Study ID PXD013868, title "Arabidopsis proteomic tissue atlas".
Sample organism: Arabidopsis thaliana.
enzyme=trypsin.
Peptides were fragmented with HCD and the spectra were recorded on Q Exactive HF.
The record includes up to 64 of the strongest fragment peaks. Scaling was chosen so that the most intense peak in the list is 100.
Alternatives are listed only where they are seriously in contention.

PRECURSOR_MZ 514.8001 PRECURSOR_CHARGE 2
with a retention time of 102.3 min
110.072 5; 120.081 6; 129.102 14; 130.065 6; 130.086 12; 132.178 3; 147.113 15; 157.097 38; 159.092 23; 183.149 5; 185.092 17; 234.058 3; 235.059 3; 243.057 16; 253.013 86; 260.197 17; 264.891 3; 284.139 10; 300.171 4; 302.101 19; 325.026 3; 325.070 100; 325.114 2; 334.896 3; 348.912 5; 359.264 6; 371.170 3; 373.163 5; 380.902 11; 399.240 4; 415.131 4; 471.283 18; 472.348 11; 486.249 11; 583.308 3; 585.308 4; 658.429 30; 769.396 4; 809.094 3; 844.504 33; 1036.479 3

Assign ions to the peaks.
147.113 -> y1 | 260.197 -> y2 | 359.264 -> y3 | 472.348 -> y4 | 658.429 -> y5 | 844.504 -> y6 | 471.283 -> y7++ | 185.092 -> b2 | 371.170 -> b3 | 769.396 -> b6 | 129.102 -> y1-H2O | 130.086 -> y1-NH3 | 157.097 -> a2 | 399.240 -> int. WLV | 486.249 -> int. WWL | 159.092 -> imm. W

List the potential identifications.
  SPWWLVIK (99%)